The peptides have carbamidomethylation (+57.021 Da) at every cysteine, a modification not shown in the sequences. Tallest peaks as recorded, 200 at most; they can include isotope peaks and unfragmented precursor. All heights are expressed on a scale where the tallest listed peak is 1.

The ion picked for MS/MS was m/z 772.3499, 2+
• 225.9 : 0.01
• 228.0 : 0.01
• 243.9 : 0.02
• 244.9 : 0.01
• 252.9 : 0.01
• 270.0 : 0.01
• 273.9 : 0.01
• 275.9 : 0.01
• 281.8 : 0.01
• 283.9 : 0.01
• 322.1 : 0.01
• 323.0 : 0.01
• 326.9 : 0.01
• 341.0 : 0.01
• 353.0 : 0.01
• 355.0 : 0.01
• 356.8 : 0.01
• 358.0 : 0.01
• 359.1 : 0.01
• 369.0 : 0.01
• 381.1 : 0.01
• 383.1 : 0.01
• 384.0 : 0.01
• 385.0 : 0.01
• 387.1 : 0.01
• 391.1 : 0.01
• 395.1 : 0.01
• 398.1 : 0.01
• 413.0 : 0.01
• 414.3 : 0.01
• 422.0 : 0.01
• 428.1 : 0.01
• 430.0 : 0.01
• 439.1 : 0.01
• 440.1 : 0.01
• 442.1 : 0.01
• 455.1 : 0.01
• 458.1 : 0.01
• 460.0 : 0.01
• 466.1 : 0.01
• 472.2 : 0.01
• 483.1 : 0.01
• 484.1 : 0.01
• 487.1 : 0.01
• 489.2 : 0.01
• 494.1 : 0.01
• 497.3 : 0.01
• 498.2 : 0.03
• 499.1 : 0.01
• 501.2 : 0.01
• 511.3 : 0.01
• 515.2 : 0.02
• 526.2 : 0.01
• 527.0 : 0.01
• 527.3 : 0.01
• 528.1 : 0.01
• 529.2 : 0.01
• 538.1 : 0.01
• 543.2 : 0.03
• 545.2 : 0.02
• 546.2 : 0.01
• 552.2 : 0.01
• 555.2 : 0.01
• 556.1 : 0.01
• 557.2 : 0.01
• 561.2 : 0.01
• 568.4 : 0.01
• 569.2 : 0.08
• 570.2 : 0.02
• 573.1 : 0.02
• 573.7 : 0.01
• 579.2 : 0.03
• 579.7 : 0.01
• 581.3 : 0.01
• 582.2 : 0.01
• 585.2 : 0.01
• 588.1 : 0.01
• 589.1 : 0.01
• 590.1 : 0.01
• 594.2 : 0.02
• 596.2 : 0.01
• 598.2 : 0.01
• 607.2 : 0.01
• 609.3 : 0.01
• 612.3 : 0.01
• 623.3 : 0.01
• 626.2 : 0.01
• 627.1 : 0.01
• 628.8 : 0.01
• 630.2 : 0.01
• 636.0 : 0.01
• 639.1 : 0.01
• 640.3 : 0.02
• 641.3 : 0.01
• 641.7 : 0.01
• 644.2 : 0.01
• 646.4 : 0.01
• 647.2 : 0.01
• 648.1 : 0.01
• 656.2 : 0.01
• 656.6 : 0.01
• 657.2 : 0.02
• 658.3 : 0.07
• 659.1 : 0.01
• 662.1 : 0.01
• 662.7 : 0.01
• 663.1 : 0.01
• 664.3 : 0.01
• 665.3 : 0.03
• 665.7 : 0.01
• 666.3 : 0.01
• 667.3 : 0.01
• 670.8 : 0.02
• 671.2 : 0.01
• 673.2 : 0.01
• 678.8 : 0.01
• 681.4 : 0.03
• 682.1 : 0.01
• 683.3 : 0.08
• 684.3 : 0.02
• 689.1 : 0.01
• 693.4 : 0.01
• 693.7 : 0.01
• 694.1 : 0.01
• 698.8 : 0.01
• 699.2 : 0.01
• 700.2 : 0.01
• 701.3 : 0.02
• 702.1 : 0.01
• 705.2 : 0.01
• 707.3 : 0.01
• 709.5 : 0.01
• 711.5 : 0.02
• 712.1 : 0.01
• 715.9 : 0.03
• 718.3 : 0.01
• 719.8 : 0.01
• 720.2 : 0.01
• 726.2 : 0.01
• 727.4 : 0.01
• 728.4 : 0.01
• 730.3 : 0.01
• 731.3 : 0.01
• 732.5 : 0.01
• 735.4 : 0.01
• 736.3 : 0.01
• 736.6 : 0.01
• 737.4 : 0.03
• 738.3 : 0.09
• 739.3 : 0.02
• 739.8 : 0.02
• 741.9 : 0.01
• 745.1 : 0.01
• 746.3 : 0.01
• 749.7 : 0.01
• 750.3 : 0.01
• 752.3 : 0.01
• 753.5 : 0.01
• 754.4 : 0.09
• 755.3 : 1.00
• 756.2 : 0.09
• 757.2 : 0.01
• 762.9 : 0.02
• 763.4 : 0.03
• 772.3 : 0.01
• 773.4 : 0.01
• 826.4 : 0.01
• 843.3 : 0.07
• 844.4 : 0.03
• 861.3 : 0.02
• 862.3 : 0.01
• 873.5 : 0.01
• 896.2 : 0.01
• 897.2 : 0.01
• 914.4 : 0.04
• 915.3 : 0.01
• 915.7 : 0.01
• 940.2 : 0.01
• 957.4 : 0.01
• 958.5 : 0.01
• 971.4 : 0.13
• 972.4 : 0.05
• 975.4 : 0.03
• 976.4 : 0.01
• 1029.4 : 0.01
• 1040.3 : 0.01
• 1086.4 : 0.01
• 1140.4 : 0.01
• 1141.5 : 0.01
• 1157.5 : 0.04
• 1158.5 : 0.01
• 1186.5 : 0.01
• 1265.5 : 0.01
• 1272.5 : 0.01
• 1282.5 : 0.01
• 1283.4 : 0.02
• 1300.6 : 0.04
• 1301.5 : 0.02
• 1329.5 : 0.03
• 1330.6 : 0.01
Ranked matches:
1) ITGDWGACNPNNPK (near certain)
PTMs: only the fixed ones
Elemental formula: C65H98N20O22S
Monoisotopic mass: 1542.6885 Da
Precursor error: -2.1 ppm
Share of listed intensity explained: 20%
Bond coverage: 9 of 13
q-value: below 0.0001
Source protein: MBL fold metallo-hydrolase (HLI17_27350, A0A7Y2W841)
Location: 21-34
Observed mass: 1542.685 Da
Order not shown by the fragments: G3-D4, P10-N12, P13-K14
Labelled peaks:
| m/z | ion |
|---|---|
| 569.2 | y5 |
| 914.4 | y8 |
| 971.4 | y9 |
| 1157.5 | y10 |
| 579.2 | y10^2+ |
| 1329.5 | y12 |
| 715.9 | y13^2+ |
| 573.1 | b5 |
| 701.3 | b7 |
| 861.3 | b8 |
| 975.4 | b9 |
| 1300.6 | b12 |
| 545.2 | a5 |
| 763.4 | p-H2O^2+ |
| 570.2 | y5 13C |
| 702.1 | b7 13C |
| 862.3 | b8 13C |
| 915.3 | y8 13C |
| 972.4 | y9 13C |
| 976.4 | b9 13C |
| 1158.5 | y10 13C |
| 1301.5 | b12 13C |
| 1330.6 | y12 13C |

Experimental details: The material is from Rhizobium cf. leguminosarum. Sample details: material: whole cell lysate; treatment: sulfoquinovose. Digestion protease: trypsin. Note that the data were acquired on LTQ Orbitrap Elite with CID fragmentation. Expect fragment mass errors of up to 0.5 m/z.